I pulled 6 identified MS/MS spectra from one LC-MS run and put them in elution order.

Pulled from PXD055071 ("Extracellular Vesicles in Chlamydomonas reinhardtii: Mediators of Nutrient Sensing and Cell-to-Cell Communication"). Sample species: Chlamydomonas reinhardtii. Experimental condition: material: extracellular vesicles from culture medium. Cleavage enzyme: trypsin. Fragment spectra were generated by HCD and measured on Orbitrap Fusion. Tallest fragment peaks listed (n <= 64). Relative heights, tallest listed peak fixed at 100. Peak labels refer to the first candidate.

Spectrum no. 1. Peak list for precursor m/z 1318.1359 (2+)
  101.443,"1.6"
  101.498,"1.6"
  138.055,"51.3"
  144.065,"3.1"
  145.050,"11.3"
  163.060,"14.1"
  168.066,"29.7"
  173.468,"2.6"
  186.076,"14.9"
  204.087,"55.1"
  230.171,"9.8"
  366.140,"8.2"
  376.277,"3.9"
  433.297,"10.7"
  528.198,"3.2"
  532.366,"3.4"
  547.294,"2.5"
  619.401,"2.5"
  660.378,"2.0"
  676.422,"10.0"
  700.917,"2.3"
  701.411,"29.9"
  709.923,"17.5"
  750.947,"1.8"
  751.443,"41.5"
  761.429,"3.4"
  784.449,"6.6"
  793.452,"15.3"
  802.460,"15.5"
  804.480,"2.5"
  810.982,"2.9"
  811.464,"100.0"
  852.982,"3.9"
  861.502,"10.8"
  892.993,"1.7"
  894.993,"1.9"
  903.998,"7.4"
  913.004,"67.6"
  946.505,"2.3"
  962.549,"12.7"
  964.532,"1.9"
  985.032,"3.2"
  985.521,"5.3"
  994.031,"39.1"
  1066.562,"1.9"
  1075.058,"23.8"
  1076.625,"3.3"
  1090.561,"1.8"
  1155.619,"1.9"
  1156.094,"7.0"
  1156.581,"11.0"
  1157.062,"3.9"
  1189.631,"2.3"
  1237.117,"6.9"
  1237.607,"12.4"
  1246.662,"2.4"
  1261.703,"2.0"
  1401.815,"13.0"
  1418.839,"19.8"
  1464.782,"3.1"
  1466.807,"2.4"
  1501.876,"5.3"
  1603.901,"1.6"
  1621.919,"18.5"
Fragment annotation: 376.277 = y1 +K(tmt), 433.297 = y2 +G, 532.366 = y3 +V, 619.401 = y4 +S, 676.422 = y5 +G, 804.480 = y6 +Q, 861.502 = y7 +G, 962.549 = y8 +T, 138.055 = oxonium HexNAc fragment, 144.065 = oxonium HexNAc fragment, 168.066 = oxonium HexNAc-2H2O, 186.076 = oxonium HexNAc-H2O, 204.087 = oxonium HexNAc, 366.140 = oxonium HexHexNAc, 528.198 = oxonium Hex2HexNAc, 709.923 = Y0^2, 811.464 = Y1^2, 913.004 = Y2^2, 994.031 = Y3^2, 1075.058 = Y4^2, 1156.094 = Y5^2, 1418.839 = Y0, 1621.919 = Y1, 230.171 = cleaved tag
Likeliest peptide: (tmt)-N(HexNAc2Hex5)LTGQGSVGK(tmt) [fairly high, 90%]
PTMs: a TMT 6/10/11-plex tag on the N-terminus, an N-glycan of composition HexNAc2Hex5 on N1 and a TMT 6/10/11-plex tag on K10 | Backbone bonds with an ion: 8 of 9 | From protein: Flagellar associated protein (CHLRE_12g544450v5, A0A2K3D6N5)

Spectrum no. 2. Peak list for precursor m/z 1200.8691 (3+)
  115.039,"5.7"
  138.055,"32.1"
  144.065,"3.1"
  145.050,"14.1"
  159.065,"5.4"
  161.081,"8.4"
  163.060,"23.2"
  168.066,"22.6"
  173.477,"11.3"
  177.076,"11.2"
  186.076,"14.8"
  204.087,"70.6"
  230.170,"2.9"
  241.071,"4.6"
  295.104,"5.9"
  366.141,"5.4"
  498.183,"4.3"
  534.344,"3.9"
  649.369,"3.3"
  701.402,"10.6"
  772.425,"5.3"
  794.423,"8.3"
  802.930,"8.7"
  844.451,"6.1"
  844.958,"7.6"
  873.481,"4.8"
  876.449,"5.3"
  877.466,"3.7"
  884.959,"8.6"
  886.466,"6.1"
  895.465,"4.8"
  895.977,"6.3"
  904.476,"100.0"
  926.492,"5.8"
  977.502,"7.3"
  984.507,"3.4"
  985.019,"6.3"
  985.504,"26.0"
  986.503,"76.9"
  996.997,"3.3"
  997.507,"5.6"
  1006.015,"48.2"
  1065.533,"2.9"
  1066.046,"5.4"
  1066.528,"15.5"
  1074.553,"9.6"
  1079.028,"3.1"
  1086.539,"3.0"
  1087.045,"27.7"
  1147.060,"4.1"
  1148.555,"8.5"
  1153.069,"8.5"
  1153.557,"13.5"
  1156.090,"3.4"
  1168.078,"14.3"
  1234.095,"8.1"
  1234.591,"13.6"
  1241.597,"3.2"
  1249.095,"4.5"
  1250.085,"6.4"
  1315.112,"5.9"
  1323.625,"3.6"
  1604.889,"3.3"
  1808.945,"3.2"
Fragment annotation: 701.402 = y7, 772.425 = y8 +A, 873.481 = y9 +T, 904.476 = b6, 886.466 = b6-H2O, 984.507 = b7-NH3, 138.055 = oxonium HexNAc fragment, 144.065 = oxonium HexNAc fragment, 168.066 = oxonium HexNAc-2H2O, 186.076 = oxonium HexNAc-H2O, 204.087 = oxonium HexNAc, 366.141 = oxonium HexHexNAc, 802.930 = Y0^2, 1006.015 = Y2^2, 1087.045 = Y3^2, 1168.078 = Y4^2, 1249.095 = Y5^2, 1604.889 = Y0, 230.170 = cleaved tag
Likeliest peptide: (tmt)-NTTWTAPAGTTVR carrying about 1996 Da of N-glycan of unsettled composition [fairly high, 90%]

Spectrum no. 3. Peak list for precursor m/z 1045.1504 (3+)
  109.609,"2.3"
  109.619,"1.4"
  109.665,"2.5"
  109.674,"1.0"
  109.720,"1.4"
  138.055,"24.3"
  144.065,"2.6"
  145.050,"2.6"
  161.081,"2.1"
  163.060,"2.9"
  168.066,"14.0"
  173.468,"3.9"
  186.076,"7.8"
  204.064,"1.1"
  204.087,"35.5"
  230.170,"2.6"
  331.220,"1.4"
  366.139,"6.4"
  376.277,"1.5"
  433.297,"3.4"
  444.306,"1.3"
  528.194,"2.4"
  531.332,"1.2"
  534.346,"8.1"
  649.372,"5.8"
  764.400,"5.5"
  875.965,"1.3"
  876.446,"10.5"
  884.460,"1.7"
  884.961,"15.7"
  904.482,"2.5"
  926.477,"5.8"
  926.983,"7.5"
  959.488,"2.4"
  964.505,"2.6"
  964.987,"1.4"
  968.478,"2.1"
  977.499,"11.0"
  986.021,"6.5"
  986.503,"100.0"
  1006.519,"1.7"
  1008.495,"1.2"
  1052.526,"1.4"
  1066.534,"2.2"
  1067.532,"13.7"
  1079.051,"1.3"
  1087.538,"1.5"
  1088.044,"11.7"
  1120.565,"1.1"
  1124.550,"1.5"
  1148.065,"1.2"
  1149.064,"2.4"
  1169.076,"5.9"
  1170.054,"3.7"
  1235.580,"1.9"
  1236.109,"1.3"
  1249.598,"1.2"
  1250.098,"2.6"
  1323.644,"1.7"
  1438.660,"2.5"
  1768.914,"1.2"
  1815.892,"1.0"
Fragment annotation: 376.277 = y1 +K(tmt), 433.297 = y2 +G, 534.346 = y3 +T, 649.372 = y4 +D, 764.400 = y5 +D, 964.505 = y7 +SL, 1124.550 = y8 +C(cam), 331.220 = b1 +(tmt)-T, 444.306 = b2 +L, 531.332 = b3 +S, 1120.565 = b8, 1235.580 = b9 +D, 138.055 = oxonium HexNAc fragment, 144.065 = oxonium HexNAc fragment, 168.066 = oxonium HexNAc-2H2O, 186.076 = oxonium HexNAc-H2O, 204.087 = oxonium HexNAc, 366.139 = oxonium HexHexNAc, 528.194 = oxonium Hex2HexNAc, 884.961 = Y0^2, 986.503 = Y1^2, 1088.044 = Y2^2, 1169.076 = Y3^2, 1250.098 = Y4^2, 1768.914 = Y0, 230.170 = cleaved tag
Likeliest peptide: (tmt)-TLSNC(cam)SLDDTGK(tmt) carrying about 1363 Da of N-glycan of unsettled composition, taking the precursor as the M+2 isotope peak [fairly high, 90%]

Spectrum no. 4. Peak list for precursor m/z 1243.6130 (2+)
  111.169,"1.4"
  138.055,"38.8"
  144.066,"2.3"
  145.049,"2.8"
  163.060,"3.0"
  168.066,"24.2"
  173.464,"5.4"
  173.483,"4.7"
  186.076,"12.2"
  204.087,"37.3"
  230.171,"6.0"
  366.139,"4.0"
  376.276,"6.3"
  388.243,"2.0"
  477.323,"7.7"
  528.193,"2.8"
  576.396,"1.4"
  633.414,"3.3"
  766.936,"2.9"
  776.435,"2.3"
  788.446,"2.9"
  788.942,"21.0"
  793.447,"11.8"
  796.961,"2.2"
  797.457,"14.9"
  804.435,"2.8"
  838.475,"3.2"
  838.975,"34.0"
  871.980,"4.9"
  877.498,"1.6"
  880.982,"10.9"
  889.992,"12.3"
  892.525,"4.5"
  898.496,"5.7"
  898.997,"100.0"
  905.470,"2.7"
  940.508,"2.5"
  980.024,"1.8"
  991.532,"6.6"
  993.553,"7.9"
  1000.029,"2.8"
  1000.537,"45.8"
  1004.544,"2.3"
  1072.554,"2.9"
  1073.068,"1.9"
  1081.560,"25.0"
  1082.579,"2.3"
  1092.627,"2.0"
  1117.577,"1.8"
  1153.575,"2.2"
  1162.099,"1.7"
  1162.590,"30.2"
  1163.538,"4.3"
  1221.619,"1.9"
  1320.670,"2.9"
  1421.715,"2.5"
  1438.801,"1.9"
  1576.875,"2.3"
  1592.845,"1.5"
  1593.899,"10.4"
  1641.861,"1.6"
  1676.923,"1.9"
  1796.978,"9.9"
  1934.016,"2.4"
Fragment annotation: 376.276 = y1 +K(tmt), 477.323 = y2 +T, 576.396 = y3 +V, 633.414 = y4 +G, 793.447 = y5 +C(cam), 892.525 = y6 +V, 993.553 = y7 +T, 1092.627 = y8 +V, 388.243 = b2 +(tmt)-GT, 1117.577 = b9, 138.055 = oxonium HexNAc fragment, 144.066 = oxonium HexNAc fragment, 168.066 = oxonium HexNAc-2H2O, 186.076 = oxonium HexNAc-H2O, 204.087 = oxonium HexNAc, 366.139 = oxonium HexHexNAc, 528.193 = oxonium Hex2HexNAc, 797.457 = Y0^2, 898.997 = Y1^2, 1000.537 = Y2^2, 1081.560 = Y3^2, 1162.590 = Y4^2, 1593.899 = Y0, 1796.978 = Y1, 230.171 = cleaved tag
Likeliest peptide: (tmt)-GTN(HexNAc2Hex3)VTVC(cam)GVTK(tmt) [fairly high, 90%]
PTMs: a TMT 6/10/11-plex tag on the N-terminus, an N-glycan of composition HexNAc2Hex3 on N3, carbamidomethylation on C7 and a TMT 6/10/11-plex tag on K11 | Backbone bonds with an ion: 9 of 10 | From protein: Pherophorin domain-containing protein (CHLRE_24g755997v5, A0A2K3CN56)

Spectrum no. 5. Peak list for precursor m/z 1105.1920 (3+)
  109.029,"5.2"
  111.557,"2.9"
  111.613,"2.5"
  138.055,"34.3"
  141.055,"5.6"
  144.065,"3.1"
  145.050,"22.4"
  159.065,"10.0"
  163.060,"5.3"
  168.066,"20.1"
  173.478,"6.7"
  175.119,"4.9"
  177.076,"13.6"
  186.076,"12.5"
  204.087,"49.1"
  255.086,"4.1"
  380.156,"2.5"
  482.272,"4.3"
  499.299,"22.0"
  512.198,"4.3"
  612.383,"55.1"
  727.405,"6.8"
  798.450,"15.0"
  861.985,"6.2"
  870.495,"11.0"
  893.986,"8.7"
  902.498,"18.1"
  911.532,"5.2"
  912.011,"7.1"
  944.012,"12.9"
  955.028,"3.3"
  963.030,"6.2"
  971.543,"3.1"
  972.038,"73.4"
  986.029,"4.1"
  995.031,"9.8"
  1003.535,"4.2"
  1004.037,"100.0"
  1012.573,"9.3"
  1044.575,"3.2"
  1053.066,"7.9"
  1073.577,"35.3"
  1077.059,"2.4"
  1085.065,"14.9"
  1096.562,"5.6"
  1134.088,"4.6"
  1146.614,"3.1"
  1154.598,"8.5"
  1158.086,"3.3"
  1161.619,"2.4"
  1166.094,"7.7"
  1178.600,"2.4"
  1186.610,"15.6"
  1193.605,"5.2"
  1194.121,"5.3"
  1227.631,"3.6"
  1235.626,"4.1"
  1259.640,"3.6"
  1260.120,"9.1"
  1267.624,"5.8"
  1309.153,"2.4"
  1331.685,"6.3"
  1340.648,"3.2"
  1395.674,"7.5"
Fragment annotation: 175.119 = y1 +R, 499.299 = y4 +PVQ, 612.383 = y5 +I, 727.405 = y6 +D, 798.450 = y7 +A, 911.532 = y8 +I, 1012.573 = y9 +T, 482.272 = y4-NH3, 138.055 = oxonium HexNAc fragment, 144.065 = oxonium HexNAc fragment, 168.066 = oxonium HexNAc-2H2O, 186.076 = oxonium HexNAc-H2O, 204.087 = oxonium HexNAc, 512.198 = oxonium HexHexNAcFuc, 1178.600 = Y3^2, 1259.640 = Y4^2, 1340.648 = Y5^2
Likeliest peptide: (tmt)-MTSNITIADIPVQR plus an N-glycan near 1525 Da; its composition is open, taking the precursor as the M+1 isotope peak [fairly high, 90%]

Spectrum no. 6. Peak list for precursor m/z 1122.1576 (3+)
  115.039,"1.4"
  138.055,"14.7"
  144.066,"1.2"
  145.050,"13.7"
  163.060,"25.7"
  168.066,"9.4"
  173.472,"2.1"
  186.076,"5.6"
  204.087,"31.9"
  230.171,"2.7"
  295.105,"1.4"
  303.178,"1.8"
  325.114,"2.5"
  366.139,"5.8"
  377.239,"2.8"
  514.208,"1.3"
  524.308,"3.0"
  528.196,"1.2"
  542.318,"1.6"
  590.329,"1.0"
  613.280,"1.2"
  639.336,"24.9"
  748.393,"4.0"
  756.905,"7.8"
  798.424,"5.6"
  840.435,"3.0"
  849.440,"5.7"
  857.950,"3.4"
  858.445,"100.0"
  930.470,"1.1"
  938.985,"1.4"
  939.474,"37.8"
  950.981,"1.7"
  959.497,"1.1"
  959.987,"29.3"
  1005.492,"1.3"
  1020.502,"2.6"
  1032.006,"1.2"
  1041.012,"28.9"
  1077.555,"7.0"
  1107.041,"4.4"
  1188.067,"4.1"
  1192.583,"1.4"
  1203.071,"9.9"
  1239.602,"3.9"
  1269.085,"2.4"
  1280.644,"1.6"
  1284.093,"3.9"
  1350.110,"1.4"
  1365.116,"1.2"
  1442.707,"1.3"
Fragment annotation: 303.178 = y3 +AGR, 959.497 = y10, 377.239 = b1 +(tmt)-F, 524.308 = b2 +F, 639.336 = b3 +D, 138.055 = oxonium HexNAc fragment, 144.066 = oxonium HexNAc fragment, 168.066 = oxonium HexNAc-2H2O, 186.076 = oxonium HexNAc-H2O, 204.087 = oxonium HexNAc, 366.139 = oxonium HexHexNAc, 528.196 = oxonium Hex2HexNAc, 1107.041 = Y4^2, 1188.067 = Y5^2, 230.171 = cleaved tag
Likeliest peptide: (tmt)-FFDGLNASVAGR, glycosylated (about 1882 Da of glycan, composition uncertain) [fairly high, 90%]